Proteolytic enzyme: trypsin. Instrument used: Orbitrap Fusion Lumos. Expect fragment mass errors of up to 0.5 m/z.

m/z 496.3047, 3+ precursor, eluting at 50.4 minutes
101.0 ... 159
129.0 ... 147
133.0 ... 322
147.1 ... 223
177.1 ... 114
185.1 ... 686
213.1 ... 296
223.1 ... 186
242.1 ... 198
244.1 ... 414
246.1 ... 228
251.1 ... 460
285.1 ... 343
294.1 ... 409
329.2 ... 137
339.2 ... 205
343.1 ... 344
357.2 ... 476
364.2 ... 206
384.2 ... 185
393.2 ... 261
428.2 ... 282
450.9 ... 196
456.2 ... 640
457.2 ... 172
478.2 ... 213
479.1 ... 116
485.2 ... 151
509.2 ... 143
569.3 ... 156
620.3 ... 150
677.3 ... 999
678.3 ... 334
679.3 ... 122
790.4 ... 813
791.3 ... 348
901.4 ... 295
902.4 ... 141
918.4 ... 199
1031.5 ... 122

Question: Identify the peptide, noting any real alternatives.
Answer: VISGVLQLGNIVFK
How sure: strong, 90%
Runners-up: QKISEAFVKIPVK - very weak, 5%

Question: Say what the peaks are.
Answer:
| m/z | ion |
|---|---|
| 677.3 | y6 |
| 790.4 | y7 |
| 185.1 | a2 |
| 456.2 | b5 |
| 357.2 | b4 |
| 294.1 | y2 |
| 791.3 | y7 M+1 |
| 285.1 | b6²⁺ |
| 678.3 | y6 M+1 |
| 213.1 | b2 |
| 428.2 | a5 |
| 393.2 | y3 |
| 147.1 | y1 |
| 339.2 | b4-H2O or y6²⁺ |
| 918.4 | y8 |
| 457.2 | b5 M+1 |
| 569.3 | b6 |
| 620.3 | y5 |
| 129.0 | y1-H2O |
| 329.2 | a4 |
| 1031.5 | y9 |